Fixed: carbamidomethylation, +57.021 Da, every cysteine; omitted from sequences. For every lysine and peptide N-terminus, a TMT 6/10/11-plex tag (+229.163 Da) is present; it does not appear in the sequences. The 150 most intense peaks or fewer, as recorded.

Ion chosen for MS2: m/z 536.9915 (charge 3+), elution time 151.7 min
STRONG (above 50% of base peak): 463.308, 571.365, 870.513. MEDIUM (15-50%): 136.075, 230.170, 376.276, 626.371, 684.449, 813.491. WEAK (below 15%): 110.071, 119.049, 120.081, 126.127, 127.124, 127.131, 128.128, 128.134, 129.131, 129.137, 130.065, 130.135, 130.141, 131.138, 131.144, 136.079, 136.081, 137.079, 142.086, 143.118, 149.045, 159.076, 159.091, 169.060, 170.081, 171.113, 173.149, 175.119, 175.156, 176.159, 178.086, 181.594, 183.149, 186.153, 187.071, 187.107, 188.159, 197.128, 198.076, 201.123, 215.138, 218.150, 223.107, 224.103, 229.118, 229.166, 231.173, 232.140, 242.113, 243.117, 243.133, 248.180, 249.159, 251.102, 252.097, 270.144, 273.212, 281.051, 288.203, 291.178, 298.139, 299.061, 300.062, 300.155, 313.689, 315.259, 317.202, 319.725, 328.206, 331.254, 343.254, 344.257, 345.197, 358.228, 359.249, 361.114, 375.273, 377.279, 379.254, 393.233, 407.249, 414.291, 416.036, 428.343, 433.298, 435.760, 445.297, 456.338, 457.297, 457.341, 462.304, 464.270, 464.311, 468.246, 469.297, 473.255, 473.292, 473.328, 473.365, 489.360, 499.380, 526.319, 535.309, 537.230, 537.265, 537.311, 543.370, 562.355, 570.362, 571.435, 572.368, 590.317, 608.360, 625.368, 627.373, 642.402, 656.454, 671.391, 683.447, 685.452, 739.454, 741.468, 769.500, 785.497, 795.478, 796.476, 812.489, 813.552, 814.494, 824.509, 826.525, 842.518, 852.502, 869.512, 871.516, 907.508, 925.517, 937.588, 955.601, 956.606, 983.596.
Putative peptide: LLDIEGLYSK, 0.99
Modified residues: only the fixed ones
Molecular formula: C69[13C]8H127N13[15N]2O21
Error: -0.8 ppm
Bonds covered: 9 of 9
From protein: Nuclear pore complex protein Nup205 (NUP205, A0A0B8RZB4)
Organism: Sus scrofa
Residues whose order the peaks leave open: none
Peak labels: reporter ion at 126.127 | reporter ion at 127.124 | reporter ion at 127.131 | reporter ion at 128.128 | reporter ion at 128.134 | reporter ion at 129.131 | reporter ion at 129.137 | reporter ion at 130.135 | reporter ion at 130.141 | reporter ion at 131.138 | reporter ion at 131.144 | imm. Y at 136.075 | imm. Y M+1 at 137.079 | internal GL-28 at 143.118 | internal EG-28 at 159.076 | internal EG-18 at 169.060 | internal GL at 171.113 | internal EG at 187.071 | internal LD-28 at 201.123 | internal IE-28 at 215.138 | internal YS-28 at 223.107 | internal LD at 229.118 | cleaved tag at 230.170 | cleaved tag M+1 at 231.173 | internal IE at 243.133 | internal YS at 251.102 | internal IEG at 300.155 | y3^2 at 313.689 | a1 at 315.259 | b1 at 343.254 | b1 M+1 at 344.257 | y1-17 at 359.249 | y1 at 376.276 | y1 M+1 at 377.279 | a2 at 428.343 | y2-18 at 445.297 | b2 at 456.338 | b2 M+1 at 457.341 | y2 at 463.308 | y2 M+1 at 464.311 | a3 at 543.370 | b3 at 571.365 | b3 M+1 at 572.368 | y3-18 at 608.360 | y3 at 626.371 | y3 M+1 at 627.373 | a4 at 656.454 | b4 at 684.449 | b4 M+1 at 685.452 | y4 at 739.454 | a5 at 785.497 | b5-18 at 795.478 | y5 at 796.476 | b5 at 813.491 | b5 M+1 at 814.494 | a6 at 842.518 | b6-18 at 852.502 | b6 at 870.513 | b6 M+1 at 871.516 | y6-18 at 907.508 | y6 at 925.517 | a7 at 955.601 | a7 M+1 at 956.606 | b7 at 983.596

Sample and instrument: Taxon: Sus scrofa domesticus. The sample: material: lung tissue; tmt mix: control and hydrogen sulfide inhalation lung samples; fraction: fraction 4. Cleavage enzyme: trypsin. Fragmentation: HCD; instrument: Orbitrap Fusion Lumos.